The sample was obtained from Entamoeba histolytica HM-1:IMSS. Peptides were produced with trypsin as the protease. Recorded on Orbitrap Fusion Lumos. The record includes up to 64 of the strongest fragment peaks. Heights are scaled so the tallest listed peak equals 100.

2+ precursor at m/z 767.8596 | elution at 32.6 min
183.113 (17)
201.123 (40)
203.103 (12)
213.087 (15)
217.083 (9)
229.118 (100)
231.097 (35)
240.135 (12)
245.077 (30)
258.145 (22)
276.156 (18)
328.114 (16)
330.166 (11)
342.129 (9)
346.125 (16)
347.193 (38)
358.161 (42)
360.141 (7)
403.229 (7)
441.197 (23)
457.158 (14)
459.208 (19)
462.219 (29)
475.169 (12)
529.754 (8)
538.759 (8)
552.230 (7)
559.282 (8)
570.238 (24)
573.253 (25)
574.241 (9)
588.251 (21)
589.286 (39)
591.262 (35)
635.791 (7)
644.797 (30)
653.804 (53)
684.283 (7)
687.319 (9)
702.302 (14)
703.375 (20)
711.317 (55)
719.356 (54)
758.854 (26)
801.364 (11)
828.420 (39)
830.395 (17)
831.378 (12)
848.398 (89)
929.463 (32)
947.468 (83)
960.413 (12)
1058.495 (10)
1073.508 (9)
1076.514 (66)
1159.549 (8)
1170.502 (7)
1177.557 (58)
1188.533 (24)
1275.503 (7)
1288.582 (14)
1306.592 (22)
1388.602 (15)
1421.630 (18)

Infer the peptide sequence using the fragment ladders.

The precursor m/z of 767.8596 at charge 2+ translates to a neutral mass of 1533.705 Da.

y-ion series, C-terminus onward, starting at 19.018 (water plus a proton):
y2 276.156: +257.138 = possibly E + K, or R + T (order not shown)
y3 347.193: +71.037 = A
y4 462.219: +115.026 = D
y5 591.262: +129.043 = E
y6 719.356: +128.094 = K
y7 848.398: +129.042 = E
y8 947.468: +99.070 = V
y9 1076.514: +129.046 = E
y10 1177.557: +101.043 = T
y11 1306.592: +129.035 = E
y12 1421.630: +115.038 = D
Spacing between the final y ion and MH+: 113.08 = L/I

b series, reading in from the N-terminus, initial value a proton (1.007):
b2 229.118: +228.111 = possibly D + L/I, or E + V, or M + P (order not shown)
b3 358.161: +129.043 = E
b4 459.208: +101.047 = T
b5 588.251: +129.043 = E
b6 687.319: +99.068 = V
b(n) 1073.508: +386.189 = an unread stretch
b(n) 1188.533: +115.025 = D
b(n) 1388.602: +200.069 = possibly A + E (order not shown)
The last b ion falls 128.10 short of MH+ minus water, which corresponds to K

b 1388.602 plus y 276.156 differs from the neutral mass plus two protons by 129.04 = E

Result: LDETEVEKEDAEK, 1533.705 Da (calculated). Caveat: nothing in these steps tells L from I.

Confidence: confident
Matched peaks: a2 = 201.123, ET-CO internal = 203.103, ET-H2O internal = 213.087, DE-CO internal = 217.083, b2 = 229.118, ET internal = 231.097, DE internal = 245.077, y2-H2O = 258.145, y2 = 276.156, DET-H2O internal = 328.114, a3 = 330.166, ETE-H2O internal = 342.129, DET internal = 346.125, y3 = 347.193, b3 = 358.161, ETE internal = 360.141, b4-H2O = 441.197, b4 = 459.208, y4 = 462.219, DETE internal = 475.169, y9-H2O^2+ = 529.754, y9^2+ = 538.759, b5-H2O = 570.238, y5-H2O = 573.253, y5-NH3 = 574.241, b5 = 588.251, y10^2+ = 589.286, y5 = 591.262, y11-H2O^2+ = 644.797, y11^2+ = 653.804, b6 = 687.319, y12^2+ = 711.317, y6 = 719.356, precursor-H2O^2+ = 758.854, y7-H2O = 830.395, y7-NH3 = 831.378, y7 = 848.398, y8-H2O = 929.463, y8 = 947.468, y9-H2O = 1058.495, b9 = 1073.508, y9 = 1076.514, y10-H2O = 1159.549, y10 = 1177.557, b10 = 1188.533, y11-H2O = 1288.582, y11 = 1306.592, b12 = 1388.602, y12 = 1421.630